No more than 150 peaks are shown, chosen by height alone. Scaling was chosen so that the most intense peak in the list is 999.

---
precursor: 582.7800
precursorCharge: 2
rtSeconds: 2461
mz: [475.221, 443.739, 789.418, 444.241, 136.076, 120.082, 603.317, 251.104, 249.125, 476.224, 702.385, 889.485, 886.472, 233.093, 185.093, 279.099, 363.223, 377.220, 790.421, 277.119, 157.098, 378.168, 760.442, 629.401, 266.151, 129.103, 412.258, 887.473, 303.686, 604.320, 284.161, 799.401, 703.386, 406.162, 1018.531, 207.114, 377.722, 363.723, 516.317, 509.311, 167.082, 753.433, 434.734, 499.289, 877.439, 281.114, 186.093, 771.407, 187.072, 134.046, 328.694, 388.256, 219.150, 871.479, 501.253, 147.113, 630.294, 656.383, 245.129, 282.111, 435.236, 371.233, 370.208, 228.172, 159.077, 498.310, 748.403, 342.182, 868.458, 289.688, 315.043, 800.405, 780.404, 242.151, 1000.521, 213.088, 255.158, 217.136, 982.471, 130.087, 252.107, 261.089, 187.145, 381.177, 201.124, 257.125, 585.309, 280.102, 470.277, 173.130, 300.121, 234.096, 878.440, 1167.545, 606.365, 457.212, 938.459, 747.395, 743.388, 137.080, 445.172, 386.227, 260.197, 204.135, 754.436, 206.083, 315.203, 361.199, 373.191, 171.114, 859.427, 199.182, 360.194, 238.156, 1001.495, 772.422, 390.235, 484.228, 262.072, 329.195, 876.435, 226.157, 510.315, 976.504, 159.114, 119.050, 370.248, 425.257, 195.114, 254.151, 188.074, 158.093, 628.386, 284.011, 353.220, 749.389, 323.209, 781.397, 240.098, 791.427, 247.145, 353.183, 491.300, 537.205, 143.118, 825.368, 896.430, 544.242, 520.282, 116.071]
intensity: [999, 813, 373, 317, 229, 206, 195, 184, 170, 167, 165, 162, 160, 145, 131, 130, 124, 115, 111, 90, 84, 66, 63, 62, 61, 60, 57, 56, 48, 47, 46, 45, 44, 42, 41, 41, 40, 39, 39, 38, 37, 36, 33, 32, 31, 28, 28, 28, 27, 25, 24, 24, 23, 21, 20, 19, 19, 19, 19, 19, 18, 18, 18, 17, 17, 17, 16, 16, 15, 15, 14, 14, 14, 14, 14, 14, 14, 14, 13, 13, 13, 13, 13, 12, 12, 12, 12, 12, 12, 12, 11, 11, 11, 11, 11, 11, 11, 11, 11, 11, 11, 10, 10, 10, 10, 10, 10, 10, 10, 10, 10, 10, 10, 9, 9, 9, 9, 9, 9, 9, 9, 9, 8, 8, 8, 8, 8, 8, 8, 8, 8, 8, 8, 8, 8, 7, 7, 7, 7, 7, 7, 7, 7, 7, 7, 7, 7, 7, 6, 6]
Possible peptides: {"YDPSVKPPFD": "90%"}
Molecular formula: C55H77N11O17 | Theoretical neutral mass: 1163.5499 Da | Mass error: -3.8 ppm | Explained intensity: 69% | From protein: Prostaglandin reductase 3 (PTGR3, Q8N4Q0) | Location: 86-95 | Species: Homo sapiens | Observed mass: 1163.545 Da | Residues the ladder does not order: none
Marked peaks: y1+ 134.046, y2+ 281.114, y3+ 378.168, y4+ 475.221, y5+ 603.317, y6+ 702.385, y7+ 789.418, y8+ 886.472, y8++ 443.739, y9+ 1001.495, y9++ 501.253, b2+ 279.099, y4-H2O+ 457.212, y5-H2O+ 585.309, y7-H2O+ 771.407, y8-H2O+ 868.458, y8-H2O++ 434.734, b2-H2O+ 261.089, b4-H2O+ 445.172, b5-H2O+ 544.242, a2+ 251.104, int(PS-CO) 157.098, int(PS-H2O) 167.082, int(PS) 185.093, int(PP) 195.114, int(DP) 213.088, int(PF-CO) 217.136, int(KP) 226.157, int(VK) 228.172, int(PF) 245.129, int(PSV-H2O) 266.151, int(DPS-H2O) 282.111, int(PSV) 284.161, int(DPS) 300.121, int(SVK) 315.203, int(KPP) 323.209, int(PPF) 342.182, int(PSVK) 412.258, int(KPPF) 470.277, int(PSVKP) 509.311, int(PSVKPP) 606.365, imm F 120.082, imm Y 136.076, imm Y isotope 137.080, a2+ isotope 252.107, b2+ isotope 280.102, y8-H2O++ isotope 435.236, y8++ isotope 444.241, y4+ isotope 476.224, int(PSVKP) isotope 510.315, y5+ isotope 604.320, y6+ isotope 703.386, y7+ isotope 790.421, y7+ 2nd isotope 791.427, y8+ isotope 887.473

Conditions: The sample was obtained from Homo sapiens. Dissociation method: HCD.